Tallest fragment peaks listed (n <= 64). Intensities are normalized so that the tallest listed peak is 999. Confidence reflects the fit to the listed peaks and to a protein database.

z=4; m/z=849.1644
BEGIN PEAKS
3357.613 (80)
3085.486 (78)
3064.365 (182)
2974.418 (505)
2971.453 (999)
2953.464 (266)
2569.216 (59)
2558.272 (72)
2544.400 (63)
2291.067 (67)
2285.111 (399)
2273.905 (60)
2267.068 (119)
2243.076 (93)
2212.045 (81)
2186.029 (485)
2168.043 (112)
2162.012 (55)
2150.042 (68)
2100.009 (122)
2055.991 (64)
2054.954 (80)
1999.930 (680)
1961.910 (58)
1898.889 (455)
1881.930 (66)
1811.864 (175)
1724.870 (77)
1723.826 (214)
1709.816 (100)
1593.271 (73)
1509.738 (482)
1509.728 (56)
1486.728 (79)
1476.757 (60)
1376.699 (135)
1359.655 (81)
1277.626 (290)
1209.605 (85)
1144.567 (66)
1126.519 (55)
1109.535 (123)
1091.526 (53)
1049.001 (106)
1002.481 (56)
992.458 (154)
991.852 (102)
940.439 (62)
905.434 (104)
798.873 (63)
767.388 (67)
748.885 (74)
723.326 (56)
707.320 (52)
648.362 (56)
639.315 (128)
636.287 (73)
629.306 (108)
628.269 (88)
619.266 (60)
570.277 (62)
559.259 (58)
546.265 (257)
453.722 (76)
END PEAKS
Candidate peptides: {"QSSGLYSLSSVVSVTSSSQPVTC(cam)NVAHPATNTK": "90%"}
Molecular formula: C142H233N41O53S
Calculated mass: 3392.6518 Da
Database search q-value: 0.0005
Order not shown by the fragments: Q1-Y6, S9-V11, S13-V14, S17-Q19, P20-K33
Interpreted peaks:
1999.930: y19
2186.029: y21
1509.738: y14
1898.889: y18
2285.111: y22
1277.626: b13-H2O
1811.864: y17
992.458: b10-H2O
1376.699: b14-H2O
1109.535: b11
2267.068: y22-H2O
2168.043: y21-H2O
905.434: b9-H2O
636.287: b6
2558.272: y25
619.266: b6-NH3
723.326: b7
1091.526: b11-H2O

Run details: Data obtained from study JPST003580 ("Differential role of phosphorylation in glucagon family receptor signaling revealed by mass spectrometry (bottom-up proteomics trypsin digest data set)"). The sample originates from Homo sapiens. Recorded for this sample: strain: FreeStyle 293-F; material: cells; treatment: vehicle (DMSO); time: 10 min. Protease used: trypsin.